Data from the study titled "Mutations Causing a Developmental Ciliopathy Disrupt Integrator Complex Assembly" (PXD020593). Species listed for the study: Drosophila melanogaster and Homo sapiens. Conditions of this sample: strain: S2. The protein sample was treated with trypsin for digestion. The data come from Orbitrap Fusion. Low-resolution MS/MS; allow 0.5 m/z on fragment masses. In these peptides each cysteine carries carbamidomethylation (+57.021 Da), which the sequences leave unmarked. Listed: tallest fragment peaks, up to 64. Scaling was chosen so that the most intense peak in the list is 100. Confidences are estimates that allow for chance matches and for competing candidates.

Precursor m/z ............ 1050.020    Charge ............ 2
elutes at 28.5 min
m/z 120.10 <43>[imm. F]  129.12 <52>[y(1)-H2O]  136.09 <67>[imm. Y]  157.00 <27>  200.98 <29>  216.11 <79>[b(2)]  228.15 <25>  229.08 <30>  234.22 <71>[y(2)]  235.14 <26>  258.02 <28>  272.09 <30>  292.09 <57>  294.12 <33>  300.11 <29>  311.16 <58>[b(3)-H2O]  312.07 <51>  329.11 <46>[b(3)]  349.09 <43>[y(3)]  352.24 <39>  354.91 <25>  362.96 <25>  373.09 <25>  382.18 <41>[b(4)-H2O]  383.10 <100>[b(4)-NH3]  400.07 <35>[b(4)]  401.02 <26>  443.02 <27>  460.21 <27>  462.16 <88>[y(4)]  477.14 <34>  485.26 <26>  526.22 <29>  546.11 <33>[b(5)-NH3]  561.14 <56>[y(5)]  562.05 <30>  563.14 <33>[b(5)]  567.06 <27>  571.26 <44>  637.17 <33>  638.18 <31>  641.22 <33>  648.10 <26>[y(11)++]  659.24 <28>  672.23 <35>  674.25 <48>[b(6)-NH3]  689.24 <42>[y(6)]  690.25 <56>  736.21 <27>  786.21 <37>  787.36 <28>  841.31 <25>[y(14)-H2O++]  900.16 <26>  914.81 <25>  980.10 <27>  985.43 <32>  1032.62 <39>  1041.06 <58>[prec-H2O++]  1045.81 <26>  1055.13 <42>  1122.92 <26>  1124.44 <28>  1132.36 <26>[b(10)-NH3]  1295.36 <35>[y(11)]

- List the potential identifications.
  QSLAYQLSEENFQVLDSK, very high

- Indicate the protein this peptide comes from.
  POC1 centriolar protein homolog (Poc1, Q9VU65, Drosophila melanogaster), residues 349 to 366.

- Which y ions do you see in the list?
  y2, y3, y4, y5, y6 and y11.